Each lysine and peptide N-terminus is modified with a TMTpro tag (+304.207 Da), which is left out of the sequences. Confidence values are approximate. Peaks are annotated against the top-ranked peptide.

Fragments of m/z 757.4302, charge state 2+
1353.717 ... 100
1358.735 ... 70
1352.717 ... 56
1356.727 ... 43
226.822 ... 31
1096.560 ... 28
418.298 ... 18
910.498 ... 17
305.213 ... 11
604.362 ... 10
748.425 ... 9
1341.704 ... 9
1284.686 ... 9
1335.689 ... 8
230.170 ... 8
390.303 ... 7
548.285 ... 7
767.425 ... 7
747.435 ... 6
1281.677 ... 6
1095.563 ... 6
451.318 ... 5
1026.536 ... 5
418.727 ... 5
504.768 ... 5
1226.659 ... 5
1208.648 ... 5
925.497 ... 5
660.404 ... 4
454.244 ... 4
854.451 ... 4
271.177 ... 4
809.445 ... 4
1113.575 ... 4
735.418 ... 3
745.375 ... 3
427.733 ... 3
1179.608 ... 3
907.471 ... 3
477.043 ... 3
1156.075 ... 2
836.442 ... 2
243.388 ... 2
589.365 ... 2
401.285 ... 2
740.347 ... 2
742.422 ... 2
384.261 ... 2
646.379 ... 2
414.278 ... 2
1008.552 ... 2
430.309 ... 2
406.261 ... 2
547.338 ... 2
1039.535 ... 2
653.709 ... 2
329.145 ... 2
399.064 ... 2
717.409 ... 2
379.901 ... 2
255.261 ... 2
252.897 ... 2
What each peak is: y3 401.285; y5 589.365; y6 660.404; y7 747.435; y8 910.498; y9 1039.535; y10 1096.560; b1 418.298; b3 604.362; b4 767.425; b5 854.451; b6 925.497; b7 1026.536; b8 1113.575; b9 1226.659; y2-NH3 271.177; y3-NH3 384.261; b5-H2O 836.442; b8-H2O 1095.563; b9-H2O 1208.648; a1 390.303; parent-H2O(2+) 748.425; whole tag 305.213
Peptide matches:
  LGEYSATSLLR 99%
Modifications: only the fixed ones
Elemental formula: C61[13C]7H113N15[15N]2O21
Error: -0.9 ppm
Backbone bonds with an ion: 9 of 10
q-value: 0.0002
Source protein: Cell wall surface anchor family protein (Bd2740, Q6MJN2)
Location: 159-169
Organism: Bdellovibrio bacteriovorus
Order not shown by the fragments: L10-R11

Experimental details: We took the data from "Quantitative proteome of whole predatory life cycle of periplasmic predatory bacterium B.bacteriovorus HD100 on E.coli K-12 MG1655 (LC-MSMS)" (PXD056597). The sample material stems from Bdellovibrio bacteriovorus HD100. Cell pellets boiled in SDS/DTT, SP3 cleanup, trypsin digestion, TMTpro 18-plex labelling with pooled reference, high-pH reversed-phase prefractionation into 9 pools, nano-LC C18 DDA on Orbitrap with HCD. Sample conditions: strain: HD100 and K-12 MG1655; material: cell pellet; genotype: wild type; medium: Ca/HEPES buffer. The proteins had been digested by trypsin. MS used: Orbitrap Fusion Lumos.